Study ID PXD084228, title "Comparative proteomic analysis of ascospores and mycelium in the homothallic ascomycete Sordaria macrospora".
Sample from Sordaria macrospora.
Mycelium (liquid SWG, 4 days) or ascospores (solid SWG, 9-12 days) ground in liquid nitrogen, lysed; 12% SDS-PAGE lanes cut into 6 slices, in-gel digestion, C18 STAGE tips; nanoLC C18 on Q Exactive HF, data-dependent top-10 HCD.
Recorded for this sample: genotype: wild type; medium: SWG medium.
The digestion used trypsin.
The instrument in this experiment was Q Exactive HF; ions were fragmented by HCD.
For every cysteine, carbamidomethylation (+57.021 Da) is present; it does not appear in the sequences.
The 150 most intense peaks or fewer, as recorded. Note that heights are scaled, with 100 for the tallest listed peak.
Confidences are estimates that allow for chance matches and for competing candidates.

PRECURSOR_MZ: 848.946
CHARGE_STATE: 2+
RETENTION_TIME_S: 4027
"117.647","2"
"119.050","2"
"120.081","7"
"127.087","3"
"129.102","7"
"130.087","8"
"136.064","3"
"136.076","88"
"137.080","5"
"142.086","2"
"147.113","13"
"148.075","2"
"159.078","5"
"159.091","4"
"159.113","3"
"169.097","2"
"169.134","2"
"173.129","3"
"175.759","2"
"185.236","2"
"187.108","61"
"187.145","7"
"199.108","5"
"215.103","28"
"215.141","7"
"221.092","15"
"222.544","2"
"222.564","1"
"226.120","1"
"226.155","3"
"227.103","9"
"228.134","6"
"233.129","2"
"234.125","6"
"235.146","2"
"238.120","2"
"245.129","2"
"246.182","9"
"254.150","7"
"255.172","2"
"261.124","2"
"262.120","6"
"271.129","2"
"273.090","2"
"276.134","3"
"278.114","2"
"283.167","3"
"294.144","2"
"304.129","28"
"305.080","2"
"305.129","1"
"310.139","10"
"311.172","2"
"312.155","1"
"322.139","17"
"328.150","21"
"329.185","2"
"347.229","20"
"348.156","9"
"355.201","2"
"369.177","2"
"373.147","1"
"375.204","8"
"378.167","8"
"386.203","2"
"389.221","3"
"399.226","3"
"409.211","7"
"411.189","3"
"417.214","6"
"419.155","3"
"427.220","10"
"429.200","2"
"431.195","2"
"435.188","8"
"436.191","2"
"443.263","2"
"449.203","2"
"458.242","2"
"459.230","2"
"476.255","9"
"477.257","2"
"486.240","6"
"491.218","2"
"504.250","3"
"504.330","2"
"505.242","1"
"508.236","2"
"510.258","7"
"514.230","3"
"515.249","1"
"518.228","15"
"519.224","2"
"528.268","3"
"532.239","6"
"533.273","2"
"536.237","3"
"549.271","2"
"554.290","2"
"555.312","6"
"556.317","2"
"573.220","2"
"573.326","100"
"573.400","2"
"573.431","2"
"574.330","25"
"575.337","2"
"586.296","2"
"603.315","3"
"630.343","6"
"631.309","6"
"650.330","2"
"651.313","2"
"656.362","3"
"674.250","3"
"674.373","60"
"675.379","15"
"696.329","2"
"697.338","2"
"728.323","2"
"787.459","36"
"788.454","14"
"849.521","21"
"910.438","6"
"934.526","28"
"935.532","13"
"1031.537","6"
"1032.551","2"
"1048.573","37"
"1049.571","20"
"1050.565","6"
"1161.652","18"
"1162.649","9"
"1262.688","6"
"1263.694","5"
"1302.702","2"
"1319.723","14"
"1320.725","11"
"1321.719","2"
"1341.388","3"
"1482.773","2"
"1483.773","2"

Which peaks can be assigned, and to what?
147.11 -> y1 | 246.18 -> y2 | 347.23 -> y3 | 573.33 -> y5 | 674.37 -> y6 | 787.46 -> y7 | 934.53 -> y8 | 1048.57 -> y9 | 1161.65 -> y10 | 1319.72 -> y12 | 215.10 -> b2 | 378.17 -> b3 | 435.19 -> b4 | 536.24 -> b5 | 910.44 -> b8 | 129.10 -> y1-H2O | 130.09 -> y1-NH3 | 555.31 -> y5-H2O | 656.36 -> y6-H2O | 1031.54 -> y9-NH3 | 1302.70 -> y12-NH3 | 518.23 -> b5-H2O | 631.31 -> b6-H2O | 187.11 -> a2 | 159.08 -> internal GT | 187.15 -> internal TL-CO | 199.11 -> internal TP | 215.14 -> internal TL | 221.09 -> internal YG | 227.10 -> internal PE | 228.13 -> internal LN | 234.13 -> internal NF-CO | 262.12 -> internal NF | 304.13 -> internal YGT-H2O | 310.14 -> internal TPE-H2O | 311.17 -> internal TLN-H2O | 322.14 -> internal YGT | 328.15 -> internal TPE | 329.19 -> internal TLN | 375.20 -> internal LNF | 386.20 -> internal GTLN | 427.22 -> internal PETV | 429.20 -> internal TPET | 120.08 -> immonium F | 136.08 -> immonium Y | 137.08 -> immonium Y isotope | 436.19 -> b4 isotope | 556.32 -> y5-H2O isotope | 574.33 -> y5 isotope | 575.34 -> y5 2nd isotope | 675.38 -> y6 isotope | 935.53 -> y8 isotope | 1049.57 -> y9 isotope | 1050.57 -> y9 2nd isotope | 1162.65 -> y10 isotope | 1320.73 -> y12 isotope | 1321.72 -> y12 2nd isotope

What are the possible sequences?
DVYGTLNFITPETVK
Posterior probability: 99%

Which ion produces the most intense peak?
m/z 573.326 is labelled y5, which refers to the last 5 residues (PETVK), charge 1+.